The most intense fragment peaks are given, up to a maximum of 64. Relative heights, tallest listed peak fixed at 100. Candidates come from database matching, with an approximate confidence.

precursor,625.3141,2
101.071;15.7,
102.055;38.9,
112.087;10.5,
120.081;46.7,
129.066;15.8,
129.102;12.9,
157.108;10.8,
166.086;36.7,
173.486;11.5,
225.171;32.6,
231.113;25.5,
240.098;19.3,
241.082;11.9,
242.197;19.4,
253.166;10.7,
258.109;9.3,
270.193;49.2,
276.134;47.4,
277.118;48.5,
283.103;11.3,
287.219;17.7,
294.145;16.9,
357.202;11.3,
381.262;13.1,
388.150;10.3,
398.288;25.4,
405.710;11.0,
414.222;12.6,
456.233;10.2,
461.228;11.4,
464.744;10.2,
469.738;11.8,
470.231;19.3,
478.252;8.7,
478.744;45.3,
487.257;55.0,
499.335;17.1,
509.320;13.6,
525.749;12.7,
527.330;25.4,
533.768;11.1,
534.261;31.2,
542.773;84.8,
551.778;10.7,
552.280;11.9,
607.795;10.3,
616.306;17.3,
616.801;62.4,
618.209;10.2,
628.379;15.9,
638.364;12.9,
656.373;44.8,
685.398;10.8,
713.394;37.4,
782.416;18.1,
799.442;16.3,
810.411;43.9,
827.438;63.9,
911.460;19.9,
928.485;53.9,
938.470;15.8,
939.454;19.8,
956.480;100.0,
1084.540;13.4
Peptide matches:
#1 RLKEEGNEQF, 0.99
Molecular formula: C53H84N16O19
Theoretical neutral mass: 1248.6099 Da
Intensity explained: 78%
Bonds covered: 8 of 9
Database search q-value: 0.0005
Protein match: Tetratricopeptide repeat protein 1 (TTC1, Q99614)
Organism: Homo sapiens
Neutral mass: 1248.614 Da
Order not fixed by the main ion series: R1-L2
Peak labels:
101.071;15.7 <Imm-Q>,
102.055;38.9 <Imm-E>,
112.087;10.5 <Imm-R-NH3>,
120.081;46.7 <Imm-F>,
129.066;15.8 <n/a>,
129.102;12.9 <n/a>,
157.108;10.8 <n/a>,
166.086;36.7 <y1>,
173.486;11.5 <n/a>,
225.171;32.6 <n/a>,
231.113;25.5 <n/a>,
240.098;19.3 <int EQ-H2O>,
241.082;11.9 <n/a>,
242.197;19.4 <a2>,
253.166;10.7 <b2-NH3>,
258.109;9.3 <int EQ>,
270.193;49.2 <b2>,
276.134;47.4 <y2-H2O>,
277.118;48.5 <y2-NH3>,
283.103;11.3 <n/a>,
287.219;17.7 <n/a>,
294.145;16.9 <y2>,
357.202;11.3 <b6²⁺>,
381.262;13.1 <b3-NH3>,
388.150;10.3 <n/a>,
398.288;25.4 <b3>,
405.710;11.0 <b7-NH3²⁺>,
414.222;12.6 <b7²⁺>,
456.233;10.2 <n/a>,
461.228;11.4 <n/a>,
464.744;10.2 <n/a>,
469.738;11.8 <b8-H2O²⁺>,
470.231;19.3 <b8-NH3²⁺>,
478.252;8.7 <n/a>,
478.744;45.3 <b8²⁺>,
487.257;55.0 <n/a>,
499.335;17.1 <a4>,
509.320;13.6 <b4-H2O>,
525.749;12.7 <n/a>,
527.330;25.4 <b4>,
533.768;11.1 <b9-H2O²⁺>,
534.261;31.2 <b9-NH3²⁺>,
542.773;84.8 <b9²⁺>,
551.778;10.7 <n/a>,
552.280;11.9 <n/a>,
607.795;10.3 <n/a>,
616.306;17.3 <prec-H2O²⁺>,
616.801;62.4 <prec-NH3²⁺>,
618.209;10.2 <n/a>,
628.379;15.9 <a5>,
638.364;12.9 <b5-H2O>,
656.373;44.8 <b5>,
685.398;10.8 <a6>,
713.394;37.4 <b6>,
782.416;18.1 <n/a>,
799.442;16.3 <a7>,
810.411;43.9 <b7-NH3>,
827.438;63.9 <b7>,
911.460;19.9 <n/a>,
928.485;53.9 <a8>,
938.470;15.8 <b8-H2O>,
939.454;19.8 <b8-NH3>,
956.480;100.0 <b8>,
1084.540;13.4 <b9>

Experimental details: Sample species: Homo sapiens. Sample details: run type: fraction series; strain: SK-N-MC expressing HLA-A*02:01; material: cells; health: Ewing sarcoma; treatment: interferon gamma; dose: 100 IU/mL; time: 24 h; extract: HLA class I peptides (bb7.2 immunoprecipitation); fraction: 2. The peptides were analyzed without enzymatic digestion. Run on Orbitrap Fusion, fragmented with HCD.